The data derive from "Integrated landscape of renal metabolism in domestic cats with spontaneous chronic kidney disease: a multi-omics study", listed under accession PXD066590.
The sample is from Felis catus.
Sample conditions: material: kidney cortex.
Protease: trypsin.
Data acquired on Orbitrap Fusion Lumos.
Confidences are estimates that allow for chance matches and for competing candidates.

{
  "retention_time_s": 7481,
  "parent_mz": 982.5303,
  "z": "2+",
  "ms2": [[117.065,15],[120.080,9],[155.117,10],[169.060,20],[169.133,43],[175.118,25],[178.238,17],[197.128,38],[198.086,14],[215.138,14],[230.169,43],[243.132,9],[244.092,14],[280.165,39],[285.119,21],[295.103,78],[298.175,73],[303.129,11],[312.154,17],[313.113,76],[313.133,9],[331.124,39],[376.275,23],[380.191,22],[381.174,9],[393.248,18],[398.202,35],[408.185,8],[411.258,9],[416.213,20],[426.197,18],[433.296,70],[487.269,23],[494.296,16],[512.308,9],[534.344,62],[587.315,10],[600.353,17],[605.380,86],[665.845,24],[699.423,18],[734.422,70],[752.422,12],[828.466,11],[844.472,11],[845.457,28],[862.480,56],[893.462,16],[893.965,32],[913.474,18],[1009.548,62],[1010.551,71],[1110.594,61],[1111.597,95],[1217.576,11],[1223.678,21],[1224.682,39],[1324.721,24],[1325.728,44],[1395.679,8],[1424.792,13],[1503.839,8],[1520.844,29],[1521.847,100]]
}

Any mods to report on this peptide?
Yes. Present: a TMT 6/10/11-plex tag on K17.

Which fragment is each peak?
y1 +K[+229.1629]	376.28
y2 +G	433.30
y3 +T	534.34
y4 +A	605.38
y5 +E	734.42
y6 +Q	862.48
y7 +F	1009.55
y8 +T	1110.59
y9 +L	1223.68
y10 +T	1324.72
y12 +PV	1520.84
b3 +EGG	244.09
b4 +S	331.12
y6-H2O	844.47
y6-NH3	845.46
b2-H2O	169.06
b4-H2O	313.11
b5-H2O	426.20
a4	303.13
internal PV-CO	169.13
internal PV	197.13
internal TL	215.14
internal SIP-H2O	280.17
internal SIP	298.18
internal IPVT	411.26
internal PVTLT	512.31
imm(F)	120.08
intact tag	230.17
y7+i	1010.55

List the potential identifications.
EGGSIPVTLTFQEATGK[+229.1629]
Estimated confidence: very high

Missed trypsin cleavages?
None.

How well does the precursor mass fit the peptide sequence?
The calculated value is m/z 982.5305, and the resulting error is -0.2 ppm.